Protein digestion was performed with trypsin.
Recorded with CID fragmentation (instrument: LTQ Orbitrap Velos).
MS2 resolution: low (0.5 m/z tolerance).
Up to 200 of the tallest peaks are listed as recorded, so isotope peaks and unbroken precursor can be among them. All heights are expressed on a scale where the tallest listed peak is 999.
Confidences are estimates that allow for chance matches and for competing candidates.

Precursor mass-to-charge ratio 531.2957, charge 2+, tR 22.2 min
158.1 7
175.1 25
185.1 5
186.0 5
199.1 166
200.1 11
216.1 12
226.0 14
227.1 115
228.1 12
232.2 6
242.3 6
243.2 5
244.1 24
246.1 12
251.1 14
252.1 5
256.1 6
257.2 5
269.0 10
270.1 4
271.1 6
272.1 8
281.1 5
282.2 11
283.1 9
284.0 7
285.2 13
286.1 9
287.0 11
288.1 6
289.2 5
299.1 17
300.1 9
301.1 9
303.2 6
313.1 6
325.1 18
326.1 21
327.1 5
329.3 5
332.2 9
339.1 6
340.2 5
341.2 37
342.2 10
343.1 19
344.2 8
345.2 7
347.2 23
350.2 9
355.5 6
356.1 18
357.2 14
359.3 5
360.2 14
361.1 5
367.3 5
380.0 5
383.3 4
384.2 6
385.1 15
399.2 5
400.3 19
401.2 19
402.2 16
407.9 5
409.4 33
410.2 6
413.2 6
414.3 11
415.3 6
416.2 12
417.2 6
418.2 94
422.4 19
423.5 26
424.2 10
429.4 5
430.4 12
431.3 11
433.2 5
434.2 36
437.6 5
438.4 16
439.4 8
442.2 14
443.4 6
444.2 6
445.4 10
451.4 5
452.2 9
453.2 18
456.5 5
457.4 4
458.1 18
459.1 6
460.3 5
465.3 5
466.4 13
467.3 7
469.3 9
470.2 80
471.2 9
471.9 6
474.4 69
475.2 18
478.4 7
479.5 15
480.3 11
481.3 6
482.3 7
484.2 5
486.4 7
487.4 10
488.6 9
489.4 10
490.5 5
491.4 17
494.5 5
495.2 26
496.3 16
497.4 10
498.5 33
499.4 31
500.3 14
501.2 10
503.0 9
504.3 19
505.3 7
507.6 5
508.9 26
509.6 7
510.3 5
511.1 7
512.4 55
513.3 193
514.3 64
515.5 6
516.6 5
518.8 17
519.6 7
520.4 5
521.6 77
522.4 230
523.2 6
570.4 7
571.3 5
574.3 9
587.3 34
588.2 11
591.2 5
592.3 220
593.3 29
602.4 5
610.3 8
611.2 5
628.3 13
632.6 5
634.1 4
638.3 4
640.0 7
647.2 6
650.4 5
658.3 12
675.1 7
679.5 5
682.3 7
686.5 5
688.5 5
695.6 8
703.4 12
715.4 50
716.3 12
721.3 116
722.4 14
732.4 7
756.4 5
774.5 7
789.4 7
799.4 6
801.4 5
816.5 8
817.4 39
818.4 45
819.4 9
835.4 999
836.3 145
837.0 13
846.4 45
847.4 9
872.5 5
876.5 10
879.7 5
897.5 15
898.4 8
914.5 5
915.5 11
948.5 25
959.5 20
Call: LINEGTSTVK [99%]
Share of listed intensity explained: 53% | Bonds covered: 6 of 9 | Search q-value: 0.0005 | Neutral mass: 1060.577 Da
What each peak is:
- y8, 835.4
- precursor-H2O^2+, 522.4
- y6, 592.3
- a2, 199.1
- y8 isotope, 836.3
- y7, 721.3
- b2, 227.1
- y8^2+, 418.2
- b4, 470.2
- b7, 715.4
- y8-NH3, 818.4
- y8-H2O, 817.4
- b3, 341.2
- y4, 434.2
- y6 isotope, 593.3
- y9, 948.5
- y3, 347.2
- y7 isotope, 722.4
- b7 isotope, 716.3
- y8-NH3 isotope, 819.4
- b4 isotope, 471.2